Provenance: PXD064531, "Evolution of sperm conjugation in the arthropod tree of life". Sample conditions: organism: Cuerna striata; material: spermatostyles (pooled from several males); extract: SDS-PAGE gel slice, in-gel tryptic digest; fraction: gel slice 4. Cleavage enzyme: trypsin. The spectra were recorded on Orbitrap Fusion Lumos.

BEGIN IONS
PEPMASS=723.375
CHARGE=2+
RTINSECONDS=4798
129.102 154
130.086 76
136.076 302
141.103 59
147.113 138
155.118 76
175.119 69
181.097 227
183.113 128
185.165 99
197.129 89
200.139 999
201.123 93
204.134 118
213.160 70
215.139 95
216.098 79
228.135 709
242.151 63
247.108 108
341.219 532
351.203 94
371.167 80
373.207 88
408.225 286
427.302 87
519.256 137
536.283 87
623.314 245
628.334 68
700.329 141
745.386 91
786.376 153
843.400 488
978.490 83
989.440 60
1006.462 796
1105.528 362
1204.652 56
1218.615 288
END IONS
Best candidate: NILVYGYSQGFGK, high
PTMs: none | Molecular formula: C68H100N16O19 | Monoisotopic mass: 1444.7351 Da | Intensity explained: 79% | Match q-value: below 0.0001 | Measured neutral mass: 1444.735 Da | Order taken from the database: N1-I2
What each peak is: 129.102 is y1-18 | 130.086 is y1-17 | 136.076 is immonium Y | 147.113 is y1 | 185.165 is int LV-28 | 200.139 is a2 | 204.134 is y2 | 213.160 is int LV | 216.098 is int SQ | 228.135 is b2 | 341.219 is b3 | 351.203 is y3 | 408.225 is y4 | 519.256 is y5-17 | 536.283 is y5 | 623.314 is y6 | 786.376 is y7 | 843.400 is y8 | 989.440 is y9-17 | 1006.462 is y9 | 1105.528 is y10 | 1218.615 is y11